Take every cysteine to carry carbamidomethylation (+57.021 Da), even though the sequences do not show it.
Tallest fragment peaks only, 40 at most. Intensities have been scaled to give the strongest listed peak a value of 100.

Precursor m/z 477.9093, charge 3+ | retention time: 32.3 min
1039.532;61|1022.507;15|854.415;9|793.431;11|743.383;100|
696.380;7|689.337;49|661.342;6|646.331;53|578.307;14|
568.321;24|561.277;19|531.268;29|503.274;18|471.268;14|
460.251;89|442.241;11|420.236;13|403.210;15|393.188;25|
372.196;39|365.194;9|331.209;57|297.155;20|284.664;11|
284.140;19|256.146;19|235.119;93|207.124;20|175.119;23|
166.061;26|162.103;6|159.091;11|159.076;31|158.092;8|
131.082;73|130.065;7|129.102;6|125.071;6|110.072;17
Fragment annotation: 110.072 (Imm-H), 131.082 (a2+), 158.092 (y1-NH3+), 159.076 (b2+), 159.091 (Imm-W), 175.119 (y1+), 207.124 (int. PH-CO), 235.119 (int. PH), 256.146 (int. PW-CO), 284.140 (int. PW), 297.155 (int. PAQ), 331.209 (y3+), 365.194 (a4+), 372.196 (y6++), 393.188 (b4+), 403.210 (int. APHP), 442.241 (y4-H2O+), 460.251 (y4+), 531.268 (int. PHPAQ), 561.277 (b6+), 646.331 (y5+), 661.342 (a7+), 689.337 (b7+), 743.383 (y6+), 854.415 (y7-NH3+), 1022.507 (y9-NH3+), 1039.532 (y9+)
Candidates, best first:
#1 SAPHPAQPWEGVR (very high)
Elemental formula: C64H94N20O18 | Monoisotopic mass: 1430.7055 Da | Explained intensity: 85% | Source protein: Carboxylesterase 3 (CES3, Q6UWW8) | Protein's organism: Homo sapiens | Measured neutral mass: 1430.706 Da | Residues whose order the peaks leave open: S1-A2, P3-H4, P5-A6, G11-V12
Probably mixed in: TLQGQLPGAPPAQR, 3+, precursor 478.60. Ions: 471.268 (y4+), 568.321 (y5+), 696.380 (y7+), 793.431 (y8+)

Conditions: Sampled organism(s): Homo sapiens. Method used for fragmentation: HCD.